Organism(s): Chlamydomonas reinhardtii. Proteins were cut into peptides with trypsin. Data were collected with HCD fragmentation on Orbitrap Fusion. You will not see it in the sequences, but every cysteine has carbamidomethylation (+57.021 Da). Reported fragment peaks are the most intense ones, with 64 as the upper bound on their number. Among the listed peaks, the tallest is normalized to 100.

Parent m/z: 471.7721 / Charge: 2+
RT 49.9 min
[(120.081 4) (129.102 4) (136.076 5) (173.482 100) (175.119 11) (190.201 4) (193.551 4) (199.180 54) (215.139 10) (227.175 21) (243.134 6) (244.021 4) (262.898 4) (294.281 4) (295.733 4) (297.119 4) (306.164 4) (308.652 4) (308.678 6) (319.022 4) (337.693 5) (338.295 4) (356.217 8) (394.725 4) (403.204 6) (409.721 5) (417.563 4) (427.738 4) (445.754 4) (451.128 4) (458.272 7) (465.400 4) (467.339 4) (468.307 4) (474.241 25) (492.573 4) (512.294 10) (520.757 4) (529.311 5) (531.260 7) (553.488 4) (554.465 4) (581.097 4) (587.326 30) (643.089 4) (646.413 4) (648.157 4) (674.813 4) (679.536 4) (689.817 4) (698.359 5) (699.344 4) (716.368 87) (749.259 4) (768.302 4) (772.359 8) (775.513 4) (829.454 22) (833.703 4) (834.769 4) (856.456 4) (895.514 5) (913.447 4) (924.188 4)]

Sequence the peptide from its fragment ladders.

The neutral mass of the precursor (m/z 471.7721, 2+) is 941.530 Da.

y ions: C-terminus first, starting mass water plus a proton (19.018):
y1 175.119: +156.101 = R
y3 403.204: +228.085 = a gap, perhaps M + P, or N + N
y4 474.241: +71.037 = A
y5 587.326: +113.085 = L/I
y6 716.368: +129.042 = E
y7 829.454: +113.086 = L/I
Spacing between the final y ion and MH+: 113.08 = L/I

b-ion ladder, read starting at the N-terminus, from a single proton (1.007):
b2 227.175: +226.168 = tentatively L/I + L/I
b3 356.217: +129.042 = E

Sequence with mass gaps: LLELA[gap 228.085]R. L stands for leucine or isoleucine, which have the same mass.

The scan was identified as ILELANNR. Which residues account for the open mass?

228.085 = NN (calculated 228.086)
Total: 941.529 Da calculated, 941.530 Da from the precursor.

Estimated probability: 99%
Ions assigned:
* 175.119 = y1
* 199.180 = a2
* 215.139 = int(LE-28)
* 227.175 = b2
* 243.134 = int(LE)
* 356.217 = b3
* 403.204 = y3
* 474.241 = y4
* 587.326 = y5
* 698.359 = y6-18
* 699.344 = y6-17
* 716.368 = y6
* 829.454 = y7